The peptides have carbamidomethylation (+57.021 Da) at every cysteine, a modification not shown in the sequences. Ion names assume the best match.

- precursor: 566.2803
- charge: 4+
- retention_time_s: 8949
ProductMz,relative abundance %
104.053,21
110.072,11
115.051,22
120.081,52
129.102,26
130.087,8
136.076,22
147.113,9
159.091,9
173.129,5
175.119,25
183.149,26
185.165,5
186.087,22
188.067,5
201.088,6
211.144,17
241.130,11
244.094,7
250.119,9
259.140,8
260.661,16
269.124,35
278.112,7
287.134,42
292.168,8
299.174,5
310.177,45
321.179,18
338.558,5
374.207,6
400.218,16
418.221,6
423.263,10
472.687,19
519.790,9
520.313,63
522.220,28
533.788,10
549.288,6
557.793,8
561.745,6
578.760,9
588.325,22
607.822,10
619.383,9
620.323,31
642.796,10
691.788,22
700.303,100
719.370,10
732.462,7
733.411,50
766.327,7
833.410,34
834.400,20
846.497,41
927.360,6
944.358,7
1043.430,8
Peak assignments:
  147.11 y1
  310.18 y2
  423.26 y3
  520.31 y4
  260.66 y4^2
  619.38 y5
  732.46 y6
  278.11 b2
  944.36 b7
  472.69 b7^2
  1043.43 b8
  522.22 b8^2
  578.76 b9^2
  642.80 b10^2
  700.30 b11^2
  129.10 y1-18
  130.09 y1-17
  292.17 y2-18
  691.79 b11-17^2
  250.12 a2
  183.15 internal PL-28
  211.14 internal PL
  244.09 internal QD
  374.21 internal PLY
  104.05 imm M
  110.07 imm H
  136.08 imm Y
Best hit: NYYHDNHVIQDMLVPLYK
Match confidence: 99%
Modifications: none
Chemical formula: C104H152N26O29S
Theoretical neutral mass: 2261.0939 Da
Matched intensity: 48%
Bonds covered: 12 of 17
Protein match: Delta(24)-sterol reductase (SHCRBa_119_B13_F_300, A0A059Q183)
Order not fixed by the main ion series: N1-Y2, Y3-H7

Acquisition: The digest was prepared with trypsin. Instrument of acquisition: Q Exactive.